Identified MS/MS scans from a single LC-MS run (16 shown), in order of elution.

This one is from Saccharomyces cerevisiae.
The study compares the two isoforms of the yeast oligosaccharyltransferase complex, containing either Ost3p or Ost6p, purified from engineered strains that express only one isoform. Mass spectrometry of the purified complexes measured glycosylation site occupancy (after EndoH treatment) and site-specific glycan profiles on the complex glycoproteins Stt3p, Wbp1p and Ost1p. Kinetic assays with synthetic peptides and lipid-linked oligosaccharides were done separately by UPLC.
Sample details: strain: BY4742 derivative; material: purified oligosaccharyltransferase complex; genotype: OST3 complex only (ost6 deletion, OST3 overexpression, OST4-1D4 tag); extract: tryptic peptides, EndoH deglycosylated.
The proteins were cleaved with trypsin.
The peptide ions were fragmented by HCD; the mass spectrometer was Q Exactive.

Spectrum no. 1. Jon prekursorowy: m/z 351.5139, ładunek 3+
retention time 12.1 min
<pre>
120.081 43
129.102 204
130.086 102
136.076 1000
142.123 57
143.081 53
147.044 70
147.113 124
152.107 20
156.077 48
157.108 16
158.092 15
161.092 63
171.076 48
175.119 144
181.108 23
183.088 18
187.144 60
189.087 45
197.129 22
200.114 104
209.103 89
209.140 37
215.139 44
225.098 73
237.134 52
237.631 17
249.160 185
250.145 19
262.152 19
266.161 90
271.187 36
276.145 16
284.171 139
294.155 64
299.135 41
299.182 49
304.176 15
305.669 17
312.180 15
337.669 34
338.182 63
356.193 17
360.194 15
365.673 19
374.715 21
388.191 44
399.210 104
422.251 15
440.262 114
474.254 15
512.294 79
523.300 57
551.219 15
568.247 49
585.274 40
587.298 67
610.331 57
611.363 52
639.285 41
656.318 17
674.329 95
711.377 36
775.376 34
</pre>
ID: YLTSM(+15.99)GVHK via the M+1 peak
Assignment confidence: 99%
Other possibilities: n/a
Mods: oxidation on M5
Calculated mass: 1050.5168 Da
Explained intensity: 66%
Bond coverage: 6 of 8
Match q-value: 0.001
Fragment assignments: 129.10 -> y1-H2O, 130.09 -> y1-NH3, 136.08 -> immonium Y, 147.11 -> y1, 161.09 -> internal-TS-CO, 171.08 -> internal-TS-H2O, 187.14 -> internal-LT-CO, 189.09 -> internal-TS, 197.13 -> internal-LT-H2O, 209.14 -> internal-VH-CO, 215.14 -> internal-LT, 237.13 -> internal-VH, 249.16 -> a2, 262.15 -> y5-CH4SO(2+), 266.16 -> y2-H2O, 284.17 -> y2, 294.16 -> y5(2+), 305.67 -> y6-CH4SO(2+), 337.67 -> y6(2+), 356.19 -> y7-CH4SO(2+), 360.19 -> b3-H2O, 388.19 -> y7(2+), 422.25 -> y4-H2O, 440.26 -> y4, 523.30 -> y5-CH4SO, 587.30 -> y5, 610.33 -> y6-CH4SO, 656.32 -> y6-H2O, 674.33 -> y6, 711.38 -> y7-CH4SO, 775.38 -> y7

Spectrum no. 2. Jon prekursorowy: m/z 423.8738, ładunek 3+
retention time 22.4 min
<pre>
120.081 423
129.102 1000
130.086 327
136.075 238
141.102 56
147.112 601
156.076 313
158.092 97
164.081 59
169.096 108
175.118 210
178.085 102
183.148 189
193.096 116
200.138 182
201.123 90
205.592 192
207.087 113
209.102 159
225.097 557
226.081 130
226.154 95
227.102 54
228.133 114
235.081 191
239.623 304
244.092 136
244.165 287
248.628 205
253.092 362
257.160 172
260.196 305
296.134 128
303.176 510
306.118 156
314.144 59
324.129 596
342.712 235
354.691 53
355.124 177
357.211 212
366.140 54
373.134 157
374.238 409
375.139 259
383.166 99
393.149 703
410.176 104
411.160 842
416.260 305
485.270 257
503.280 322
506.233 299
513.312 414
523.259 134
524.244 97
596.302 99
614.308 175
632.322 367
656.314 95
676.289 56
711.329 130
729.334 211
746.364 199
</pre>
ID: N(+0.98)HASINEENLK
Assignment confidence: 99%
Other possibilities: n/a
Mods: deamidation on N1
Calculated mass: 1268.5997 Da
Explained intensity: 62%
Bond coverage: 9 of 10
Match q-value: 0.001
Fragment assignments: 129.10 -> y1-H2O, 130.09 -> y1-NH3, 147.11 -> y1, 200.14 -> internal-IN-CO, 201.12 -> internal-SI, 209.10 -> internal-HA, 225.10 -> a2, 226.08 -> internal-NE-H2O, 228.13 -> internal-IN, 235.08 -> b2-H2O, 244.09 -> internal-NE, 253.09 -> b2, 260.20 -> y2, 296.13 -> a3, 306.12 -> b3-H2O, 324.13 -> b3, 355.12 -> internal-NEE-H2O, 357.21 -> y3-NH3, 373.13 -> internal-NEE, 374.24 -> y3, 383.17 -> a4, 393.15 -> b4-H2O, 411.16 -> b4, 485.27 -> y4-H2O, 503.28 -> y4, 506.23 -> b5-H2O, 524.24 -> b5, 614.31 -> y5-H2O, 632.32 -> y5, 729.33 -> y6-NH3, 746.36 -> y6

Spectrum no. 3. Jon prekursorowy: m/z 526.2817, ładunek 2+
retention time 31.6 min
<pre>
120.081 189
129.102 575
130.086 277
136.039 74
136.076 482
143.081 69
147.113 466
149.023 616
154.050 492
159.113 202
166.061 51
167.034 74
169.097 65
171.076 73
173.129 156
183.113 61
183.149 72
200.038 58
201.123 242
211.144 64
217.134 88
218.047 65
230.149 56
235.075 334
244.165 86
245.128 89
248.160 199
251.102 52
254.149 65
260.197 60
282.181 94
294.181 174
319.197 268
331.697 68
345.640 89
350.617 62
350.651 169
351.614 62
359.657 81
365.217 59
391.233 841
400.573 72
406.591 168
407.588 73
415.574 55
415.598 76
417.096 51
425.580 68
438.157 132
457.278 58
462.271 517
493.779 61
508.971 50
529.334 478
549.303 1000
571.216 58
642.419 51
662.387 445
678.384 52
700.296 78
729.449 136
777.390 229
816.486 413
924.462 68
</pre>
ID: SM(+15.99)SSLPIATK via the M+1 peak
Assignment confidence: 99%
Other possibilities: n/a
Mods: oxidation on M2
Calculated mass: 1049.5427 Da
Explained intensity: 29%
Bond coverage: 7 of 9
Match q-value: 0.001
Fragment assignments: 129.10 -> y1-H2O, 130.09 -> y1-NH3, 147.11 -> y1, 171.08 -> b2-CH4SO, 230.15 -> y2-H2O, 235.08 -> b2, 248.16 -> y2, 282.18 -> internal-PIA, 319.20 -> y3, 493.78 -> precursor-CH4SO(2+), 529.33 -> y5, 642.42 -> y6, 729.45 -> y7, 816.49 -> y8

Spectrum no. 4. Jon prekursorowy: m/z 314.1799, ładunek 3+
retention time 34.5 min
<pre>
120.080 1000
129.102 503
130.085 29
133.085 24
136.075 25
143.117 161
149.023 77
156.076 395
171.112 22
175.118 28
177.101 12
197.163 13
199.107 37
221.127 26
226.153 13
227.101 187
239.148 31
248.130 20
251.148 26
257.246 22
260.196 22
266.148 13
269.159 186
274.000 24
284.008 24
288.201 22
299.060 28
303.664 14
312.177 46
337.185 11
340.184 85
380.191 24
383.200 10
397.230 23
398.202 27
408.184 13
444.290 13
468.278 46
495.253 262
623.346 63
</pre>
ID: FGIKPEIH
Assignment confidence: 99%
Other possibilities: n/a
Mods: none
Calculated mass: 939.5178 Da
Explained intensity: 73%
Bond coverage: 6 of 7
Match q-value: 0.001
Cleavage: one end was not made by the enzyme
Fragment assignments: 120.08 -> immonium F, 143.12 -> internal-GI-CO, 156.08 -> y1, 171.11 -> internal-GI, 177.10 -> a2, 199.11 -> internal-PE-CO, 226.15 -> internal-KP, 227.10 -> internal-PE, 248.13 -> y4(2+), 251.15 -> y2-H2O, 269.16 -> y2, 303.66 -> y5-NH3(2+), 312.18 -> y5(2+), 340.18 -> internal-PEI, 380.19 -> y3-H2O, 397.23 -> y7(2+), 398.20 -> y3, 468.28 -> internal-IKPE, 495.25 -> y4, 623.35 -> y5

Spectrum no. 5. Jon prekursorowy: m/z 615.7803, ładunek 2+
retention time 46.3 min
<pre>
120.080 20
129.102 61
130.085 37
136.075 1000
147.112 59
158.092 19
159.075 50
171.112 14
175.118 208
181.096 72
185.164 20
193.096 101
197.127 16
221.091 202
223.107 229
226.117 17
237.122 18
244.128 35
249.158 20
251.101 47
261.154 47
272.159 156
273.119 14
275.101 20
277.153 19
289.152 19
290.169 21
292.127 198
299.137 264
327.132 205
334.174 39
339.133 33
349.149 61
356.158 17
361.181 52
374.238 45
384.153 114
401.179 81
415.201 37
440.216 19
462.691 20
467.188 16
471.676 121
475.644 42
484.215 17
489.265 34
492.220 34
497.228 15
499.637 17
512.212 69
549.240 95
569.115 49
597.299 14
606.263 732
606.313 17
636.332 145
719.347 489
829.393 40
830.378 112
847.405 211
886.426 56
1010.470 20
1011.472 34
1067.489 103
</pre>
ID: YGYQIGGMADR
Assignment confidence: 99%
Other possibilities: n/a
Mods: none
Calculated mass: 1229.5499 Da
Explained intensity: 64%
Bond coverage: 9 of 10
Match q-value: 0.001
Cleavage: one end was not made by the enzyme
Fragment assignments: 136.08 -> immonium Y, 158.09 -> y1-NH3, 171.11 -> internal-IG, 175.12 -> y1, 193.10 -> a2, 221.09 -> b2, 273.12 -> y2-NH3, 292.13 -> internal-YQ, 349.15 -> internal-GYQ, 356.16 -> a3, 361.18 -> y3, 384.15 -> b3, 415.20 -> y8-H2O(2+), 484.22 -> a4, 492.22 -> y4, 497.23 -> y9-NH3(2+), 512.21 -> b4, 549.24 -> y5, 606.26 -> y6, 719.35 -> y7, 829.39 -> y8-H2O, 830.38 -> y8-NH3, 847.41 -> y8, 1010.47 -> y9, 1067.49 -> y10

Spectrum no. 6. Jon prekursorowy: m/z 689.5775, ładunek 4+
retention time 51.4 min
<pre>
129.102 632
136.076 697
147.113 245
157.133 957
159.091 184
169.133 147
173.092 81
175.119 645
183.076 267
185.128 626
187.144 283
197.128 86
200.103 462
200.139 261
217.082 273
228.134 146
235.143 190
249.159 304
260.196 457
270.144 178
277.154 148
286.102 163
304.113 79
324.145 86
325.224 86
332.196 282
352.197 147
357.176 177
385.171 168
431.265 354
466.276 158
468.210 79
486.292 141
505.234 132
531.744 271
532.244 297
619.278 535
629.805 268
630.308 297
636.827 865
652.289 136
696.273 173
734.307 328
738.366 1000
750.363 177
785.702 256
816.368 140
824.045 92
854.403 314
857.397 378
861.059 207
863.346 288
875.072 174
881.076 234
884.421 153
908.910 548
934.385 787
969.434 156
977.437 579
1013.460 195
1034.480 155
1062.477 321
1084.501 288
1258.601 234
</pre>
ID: IATDSVTIHWENEPVKAEDNGSADR via the M+1 peak
Assignment confidence: 98%
Other possibilities: n/a
Mods: none
Calculated mass: 2753.2893 Da
Explained intensity: 45%
Bond coverage: 13 of 24
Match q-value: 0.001
Fragment assignments: 157.13 -> a2, 159.09 -> immonium W, 175.12 -> y1, 185.13 -> b2, 286.10 -> internal-TDS-H2O, 304.11 -> internal-TDS, 325.22 -> internal-PVK, 352.20 -> internal-TIH, 505.23 -> y5, 531.74 -> y10(2+), 532.24 -> y10(2+) 13C, 619.28 -> y6, 629.81 -> y12(2+), 630.31 -> y12(2+) 13C, 734.31 -> y7, 857.40 -> y23(3+), 863.35 -> y8, 881.08 -> y24(3+), 908.91 -> y16(2+), 934.39 -> y9, 977.44 -> y17(2+), 1062.48 -> y10, 1084.50 -> y19(2+), 1258.60 -> y12

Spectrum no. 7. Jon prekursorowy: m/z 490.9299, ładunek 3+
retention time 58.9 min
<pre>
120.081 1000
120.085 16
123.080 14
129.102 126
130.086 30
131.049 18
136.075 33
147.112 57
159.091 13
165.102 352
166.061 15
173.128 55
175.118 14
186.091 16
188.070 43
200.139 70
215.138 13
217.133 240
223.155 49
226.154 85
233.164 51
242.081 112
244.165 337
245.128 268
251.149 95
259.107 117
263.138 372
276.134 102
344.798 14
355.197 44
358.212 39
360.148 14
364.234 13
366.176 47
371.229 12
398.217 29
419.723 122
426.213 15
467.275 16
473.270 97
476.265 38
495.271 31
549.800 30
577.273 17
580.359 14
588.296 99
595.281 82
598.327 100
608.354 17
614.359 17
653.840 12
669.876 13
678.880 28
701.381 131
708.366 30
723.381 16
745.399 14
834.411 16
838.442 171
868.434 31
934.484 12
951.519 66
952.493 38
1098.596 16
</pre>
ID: FQPFIHLDTQPK
Assignment confidence: 99%
Other possibilities: n/a
Mods: none
Calculated mass: 1469.7667 Da
Explained intensity: 69%
Bond coverage: 9 of 11
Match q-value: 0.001
Cleavage: one end was not made by the enzyme
Fragment assignments: 120.08 -> immonium F, 129.10 -> y1-H2O, 130.09 -> y1-NH3, 147.11 -> y1, 217.13 -> internal-PF-CO, 223.16 -> internal-IH-CO, 226.15 -> y2-H2O, 244.17 -> y2, 245.13 -> internal-PF, 251.15 -> internal-IH, 259.11 -> b2-NH3, 276.13 -> b2, 355.20 -> y3-NH3, 358.21 -> internal-PFI, 364.23 -> internal-IHL, 366.18 -> internal-HLD, 398.22 -> internal-FIH, 419.72 -> y7(2+), 473.27 -> y4, 476.27 -> y8(2+), 495.27 -> internal-PFIH, 549.80 -> y9(2+), 588.30 -> y5, 598.33 -> y10(2+), 608.35 -> internal-PFIHL, 701.38 -> y6, 723.38 -> internal-PFIHLD, 838.44 -> y7, 951.52 -> y8, 1098.60 -> y9

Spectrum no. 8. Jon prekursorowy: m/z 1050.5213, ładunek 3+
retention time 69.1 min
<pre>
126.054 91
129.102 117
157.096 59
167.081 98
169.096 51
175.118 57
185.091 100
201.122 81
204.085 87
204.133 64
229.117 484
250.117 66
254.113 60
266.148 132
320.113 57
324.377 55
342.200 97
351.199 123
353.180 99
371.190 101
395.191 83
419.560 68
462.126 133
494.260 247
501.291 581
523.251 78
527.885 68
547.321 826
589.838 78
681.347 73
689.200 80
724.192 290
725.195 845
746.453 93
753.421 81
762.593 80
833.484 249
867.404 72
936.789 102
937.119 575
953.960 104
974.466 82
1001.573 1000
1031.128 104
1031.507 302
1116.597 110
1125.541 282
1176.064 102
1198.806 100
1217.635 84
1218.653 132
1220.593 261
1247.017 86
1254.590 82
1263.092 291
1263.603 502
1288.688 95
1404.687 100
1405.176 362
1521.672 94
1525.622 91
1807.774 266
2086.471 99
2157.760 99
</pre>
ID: IDLPSVSSTSTGVASSEQDATDPASAKPVFGK
Assignment confidence: 90%
Other possibilities: n/a
Mods: none
Calculated mass: 3148.5412 Da
Explained intensity: 52%
Bond coverage: 15 of 31
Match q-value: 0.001
Fragment assignments: 129.10 -> y1-H2O, 157.10 -> internal-GV, 167.08 -> internal-PS-H2O, 169.10 -> internal-PA, 185.09 -> internal-PS, 201.12 -> a2, 204.13 -> y2, 229.12 -> b2, 342.20 -> b3, 351.20 -> y3, 371.19 -> internal-PSVS, 501.29 -> y10(2+), 547.32 -> y5, 746.45 -> y7, 833.48 -> y8, 936.79 -> y29(3+), 1001.57 -> y10, 1031.51 -> y21(2+), 1116.60 -> y11, 1125.54 -> y23(2+), 1176.06 -> y24(2+), 1217.64 -> y12, 1254.59 -> y26-NH3(2+), 1263.09 -> y26(2+), 1263.60 -> y26(2+) 13C, 1288.69 -> y13

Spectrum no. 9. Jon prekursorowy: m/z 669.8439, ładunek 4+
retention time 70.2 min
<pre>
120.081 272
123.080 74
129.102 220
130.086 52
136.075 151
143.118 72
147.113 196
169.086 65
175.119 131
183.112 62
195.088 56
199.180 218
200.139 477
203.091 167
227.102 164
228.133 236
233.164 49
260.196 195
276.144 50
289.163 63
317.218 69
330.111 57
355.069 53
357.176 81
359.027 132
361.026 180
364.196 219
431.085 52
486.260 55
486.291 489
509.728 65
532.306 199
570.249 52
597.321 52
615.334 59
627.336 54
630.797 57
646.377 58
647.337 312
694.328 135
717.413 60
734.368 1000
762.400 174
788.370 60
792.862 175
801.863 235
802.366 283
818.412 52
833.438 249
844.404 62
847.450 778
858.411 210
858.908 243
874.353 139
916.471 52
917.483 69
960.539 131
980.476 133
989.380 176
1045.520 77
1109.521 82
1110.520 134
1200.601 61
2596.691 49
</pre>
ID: ERSDQEEDKGIVSEILISDSQGLK via the M+1 peak
Assignment confidence: 90%
Other possibilities: n/a
Mods: none
Calculated mass: 2674.3297 Da
Explained intensity: 46%
Bond coverage: 11 of 23
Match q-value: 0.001
Fragment assignments: 129.10 -> y1-H2O, 130.09 -> y1-NH3, 147.11 -> y1, 260.20 -> y2, 317.22 -> y3, 532.31 -> y5, 647.34 -> y6, 734.37 -> y7, 792.86 -> b14-H2O(2+), 801.86 -> b14(2+), 802.37 -> b14(2+) 13C, 847.45 -> y8, 858.41 -> b15(2+), 858.91 -> b15(2+) 13C, 874.35 -> b7, 960.54 -> y9, 989.38 -> b8

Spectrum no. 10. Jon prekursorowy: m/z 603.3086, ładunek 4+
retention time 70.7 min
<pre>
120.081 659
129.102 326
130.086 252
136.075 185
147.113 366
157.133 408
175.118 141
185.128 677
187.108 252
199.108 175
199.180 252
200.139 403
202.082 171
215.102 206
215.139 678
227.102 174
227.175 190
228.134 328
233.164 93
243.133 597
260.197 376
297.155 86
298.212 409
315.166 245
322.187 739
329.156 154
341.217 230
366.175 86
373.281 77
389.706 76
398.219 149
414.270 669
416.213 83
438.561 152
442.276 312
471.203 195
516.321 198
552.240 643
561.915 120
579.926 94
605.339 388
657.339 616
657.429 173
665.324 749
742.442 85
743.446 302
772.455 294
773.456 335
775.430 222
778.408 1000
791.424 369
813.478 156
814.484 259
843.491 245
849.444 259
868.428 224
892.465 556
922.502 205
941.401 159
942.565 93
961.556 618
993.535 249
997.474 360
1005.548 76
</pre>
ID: FIHLDQNEVPETEHFEAIIK via the M+1 peak
Assignment confidence: 90%
Other possibilities: n/a
Mods: none
Calculated mass: 2408.2012 Da
Explained intensity: 19%
Bond coverage: 7 of 19
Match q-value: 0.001
Fragment assignments: 120.08 -> immonium F, 129.10 -> y1-H2O, 130.09 -> y1-NH3, 147.11 -> y1, 233.16 -> a2, 260.20 -> y2, 373.28 -> y3, 398.22 -> b3, 438.56 -> y11(3+), 657.34 -> y11(2+), 868.43 -> b7, 997.47 -> b8

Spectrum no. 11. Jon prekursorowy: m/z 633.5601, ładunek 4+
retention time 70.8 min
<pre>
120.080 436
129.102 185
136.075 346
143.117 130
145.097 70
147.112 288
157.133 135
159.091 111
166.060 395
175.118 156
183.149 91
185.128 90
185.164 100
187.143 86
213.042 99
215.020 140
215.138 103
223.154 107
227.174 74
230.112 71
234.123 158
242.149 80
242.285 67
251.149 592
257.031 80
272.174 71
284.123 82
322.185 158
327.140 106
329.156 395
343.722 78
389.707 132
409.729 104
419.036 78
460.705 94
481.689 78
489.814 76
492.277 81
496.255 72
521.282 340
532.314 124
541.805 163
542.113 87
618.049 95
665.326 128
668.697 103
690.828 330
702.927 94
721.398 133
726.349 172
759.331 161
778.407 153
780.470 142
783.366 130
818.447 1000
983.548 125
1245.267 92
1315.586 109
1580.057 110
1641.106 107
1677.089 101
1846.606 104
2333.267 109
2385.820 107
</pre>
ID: IHFDLLSHSGTGDANM(+15.99)PSLFQAR via the M+1 peak
Assignment confidence: 90%
Other possibilities: n/a
Mods: oxidation on M16
Calculated mass: 2529.2071 Da
Explained intensity: 35%
Bond coverage: 8 of 22
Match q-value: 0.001
Fragment assignments: 120.08 -> immonium F, 175.12 -> y1, 223.15 -> a2, 251.15 -> b2, 409.73 -> y7(2+), 521.28 -> y4, 690.83 -> b13(2+), 721.40 -> y6, 726.35 -> b14(2+), 783.37 -> b15(2+), 818.45 -> y7

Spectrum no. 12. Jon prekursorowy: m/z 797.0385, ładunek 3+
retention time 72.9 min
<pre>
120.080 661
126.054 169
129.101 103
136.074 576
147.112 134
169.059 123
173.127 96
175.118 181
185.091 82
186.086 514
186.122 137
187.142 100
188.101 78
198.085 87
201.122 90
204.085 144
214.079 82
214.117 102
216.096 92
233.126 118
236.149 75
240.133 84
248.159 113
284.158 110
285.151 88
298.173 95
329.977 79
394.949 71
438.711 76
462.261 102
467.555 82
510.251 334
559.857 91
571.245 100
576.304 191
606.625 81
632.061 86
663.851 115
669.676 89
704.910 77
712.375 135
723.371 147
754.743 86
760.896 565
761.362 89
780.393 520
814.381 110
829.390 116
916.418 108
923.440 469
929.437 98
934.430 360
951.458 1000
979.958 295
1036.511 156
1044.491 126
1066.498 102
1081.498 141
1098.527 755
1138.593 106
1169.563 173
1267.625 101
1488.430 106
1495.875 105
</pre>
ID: ANVNFSNVGDNSAFGNGFNSSIR via the M+1 peak
Assignment confidence: 90%
Other possibilities: n/a
Mods: none
Calculated mass: 2387.0890 Da
Explained intensity: 46%
Bond coverage: 10 of 22
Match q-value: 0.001
Fragment assignments: 120.08 -> immonium F, 169.06 -> b2-NH3, 173.13 -> internal-SI-CO, 175.12 -> y1, 186.09 -> b2, 186.12 -> internal-NV-CO, 201.12 -> internal-SI, 214.12 -> internal-NV, 285.15 -> b3, 438.71 -> y8-H2O(2+), 462.26 -> y4, 576.30 -> y5, 723.37 -> y6, 780.39 -> y7, 934.43 -> y9-NH3, 951.46 -> y9, 1081.50 -> y10-NH3, 1098.53 -> y10, 1169.56 -> y11

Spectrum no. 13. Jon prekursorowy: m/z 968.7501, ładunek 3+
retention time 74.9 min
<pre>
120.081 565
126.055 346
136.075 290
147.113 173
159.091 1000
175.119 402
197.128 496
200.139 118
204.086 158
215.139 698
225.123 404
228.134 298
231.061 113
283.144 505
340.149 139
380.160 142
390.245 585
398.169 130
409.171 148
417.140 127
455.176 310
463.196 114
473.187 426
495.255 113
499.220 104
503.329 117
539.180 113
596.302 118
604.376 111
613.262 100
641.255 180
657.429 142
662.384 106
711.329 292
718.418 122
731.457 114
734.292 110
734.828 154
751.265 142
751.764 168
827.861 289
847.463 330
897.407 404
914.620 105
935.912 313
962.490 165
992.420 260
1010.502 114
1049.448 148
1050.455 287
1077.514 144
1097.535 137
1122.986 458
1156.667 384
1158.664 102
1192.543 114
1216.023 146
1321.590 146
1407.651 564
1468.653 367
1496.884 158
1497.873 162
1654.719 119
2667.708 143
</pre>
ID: ELDDWFNNSQGEFEDDDENTISKR via the M+1 peak
Assignment confidence: 99%
Other possibilities: n/a
Mods: none
Calculated mass: 2902.2166 Da
Explained intensity: 53%
Bond coverage: 16 of 23
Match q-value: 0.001
Fragment assignments: 120.08 -> immonium F, 159.09 -> immonium W, 175.12 -> y1, 215.14 -> a2, 225.12 -> b2-H2O, 231.06 -> internal-DD, 340.15 -> b3-H2O, 390.25 -> y3, 417.14 -> internal-DDW, 455.18 -> b4-H2O, 463.20 -> internal-FNNS, 473.19 -> b4, 503.33 -> y4, 604.38 -> y5, 641.26 -> b5-H2O, 718.42 -> y6, 734.83 -> y12(2+), 827.86 -> y14(2+), 847.46 -> y7, 962.49 -> y8, 992.42 -> y17(2+), 1049.45 -> y18(2+), 1077.51 -> y9, 1122.99 -> y19(2+), 1192.54 -> y10, 1216.02 -> y20(2+), 1321.59 -> y11, 1468.65 -> y12, 1654.72 -> y14

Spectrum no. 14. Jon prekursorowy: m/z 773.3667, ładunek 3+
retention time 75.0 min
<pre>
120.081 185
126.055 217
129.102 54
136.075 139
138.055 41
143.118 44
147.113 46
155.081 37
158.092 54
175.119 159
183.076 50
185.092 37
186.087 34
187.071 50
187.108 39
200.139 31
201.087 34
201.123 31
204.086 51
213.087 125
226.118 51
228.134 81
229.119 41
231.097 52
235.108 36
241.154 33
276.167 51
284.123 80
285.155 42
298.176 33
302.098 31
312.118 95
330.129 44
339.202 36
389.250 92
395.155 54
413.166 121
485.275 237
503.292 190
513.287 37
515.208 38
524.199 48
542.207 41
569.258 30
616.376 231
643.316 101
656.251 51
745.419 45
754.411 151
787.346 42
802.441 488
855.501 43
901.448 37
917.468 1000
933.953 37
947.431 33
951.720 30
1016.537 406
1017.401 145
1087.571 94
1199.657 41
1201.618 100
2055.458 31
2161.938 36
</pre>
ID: EAETEGGIDDVNAVDGELNLTR via the M+1 peak
Assignment confidence: 99%
Other possibilities: n/a
Mods: none
Calculated mass: 2316.0717 Da
Explained intensity: 65%
Bond coverage: 15 of 21
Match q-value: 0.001
Fragment assignments: 158.09 -> y1-NH3, 175.12 -> y1, 183.08 -> b2-H2O, 186.09 -> internal-NA, 187.07 -> internal-EG, 200.14 -> internal-LN-CO, 201.09 -> b2, 201.12 -> internal-ID-CO, 213.09 -> internal-ET-H2O, 228.13 -> internal-LN, 229.12 -> internal-ID, 231.10 -> internal-ET, 276.17 -> y2, 285.16 -> internal-VNA, 302.10 -> internal-DGE, 312.12 -> b3-H2O, 330.13 -> b3, 389.25 -> y3, 413.17 -> b4-H2O, 503.29 -> y4, 542.21 -> b5-H2O, 616.38 -> y5, 656.25 -> b7-H2O, 745.42 -> y6, 787.35 -> b8, 802.44 -> y7, 917.47 -> y8, 1016.54 -> y9, 1017.40 -> b10, 1087.57 -> y10, 1201.62 -> y11

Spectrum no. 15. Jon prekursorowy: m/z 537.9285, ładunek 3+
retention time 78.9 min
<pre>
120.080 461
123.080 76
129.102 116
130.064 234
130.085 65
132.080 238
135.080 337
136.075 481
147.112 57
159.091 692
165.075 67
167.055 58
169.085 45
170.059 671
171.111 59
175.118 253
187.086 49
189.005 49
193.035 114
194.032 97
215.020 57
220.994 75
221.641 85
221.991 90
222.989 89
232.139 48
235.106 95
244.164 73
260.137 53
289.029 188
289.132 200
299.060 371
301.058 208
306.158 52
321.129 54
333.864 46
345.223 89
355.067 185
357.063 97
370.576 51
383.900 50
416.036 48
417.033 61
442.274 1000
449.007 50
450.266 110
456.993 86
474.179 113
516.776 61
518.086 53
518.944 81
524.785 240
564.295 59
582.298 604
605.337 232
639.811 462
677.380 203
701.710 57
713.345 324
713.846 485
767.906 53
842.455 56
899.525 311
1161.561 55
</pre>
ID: WFDDRTWYPLGR
Assignment confidence: 99%
Other possibilities: n/a
Mods: none
Calculated mass: 1610.7630 Da
Explained intensity: 49%
Bond coverage: 9 of 11
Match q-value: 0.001
Cleavage: one end was not made by the enzyme
Fragment assignments: 120.08 -> immonium F, 136.08 -> immonium Y, 159.09 -> immonium W, 171.11 -> internal-LG, 175.12 -> y1, 221.64 -> y4(2+), 232.14 -> y2, 306.16 -> a2, 345.22 -> y3, 442.27 -> y4, 524.79 -> y8(2+), 582.30 -> y9(2+), 605.34 -> y5, 639.81 -> y10(2+), 713.35 -> y11(2+), 713.85 -> y11(2+) 13C

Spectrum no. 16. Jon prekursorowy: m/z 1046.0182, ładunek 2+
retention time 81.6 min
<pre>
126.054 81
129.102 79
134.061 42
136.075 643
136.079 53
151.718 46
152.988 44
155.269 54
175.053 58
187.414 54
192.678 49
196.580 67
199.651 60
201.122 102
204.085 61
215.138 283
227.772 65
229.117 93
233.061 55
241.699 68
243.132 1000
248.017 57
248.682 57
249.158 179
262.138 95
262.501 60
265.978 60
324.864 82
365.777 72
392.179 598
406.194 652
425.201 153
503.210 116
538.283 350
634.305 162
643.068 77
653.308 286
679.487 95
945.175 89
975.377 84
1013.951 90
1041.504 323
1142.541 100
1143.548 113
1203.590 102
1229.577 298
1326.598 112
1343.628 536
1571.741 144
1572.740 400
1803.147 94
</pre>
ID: LEYLDINSTSTTVDLYDK via the M+1 peak
Assignment confidence: 99%
Other possibilities: n/a
Mods: none
Calculated mass: 2089.0103 Da
Explained intensity: 75%
Bond coverage: 12 of 17
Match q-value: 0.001
Fragment assignments: 129.10 -> y1-H2O, 136.08 -> immonium Y, 201.12 -> internal-TV, 215.14 -> a2, 229.12 -> internal-LD, 243.13 -> b2, 262.14 -> y2, 392.18 -> internal-YLD, 406.19 -> b3, 425.20 -> y3, 538.28 -> y4, 634.31 -> b5, 653.31 -> y5, 1041.50 -> y9, 1142.54 -> y10, 1143.55 -> y10 13C, 1229.58 -> y11, 1326.60 -> y12-NH3, 1343.63 -> y12, 1571.74 -> y14, 1572.74 -> y14 13C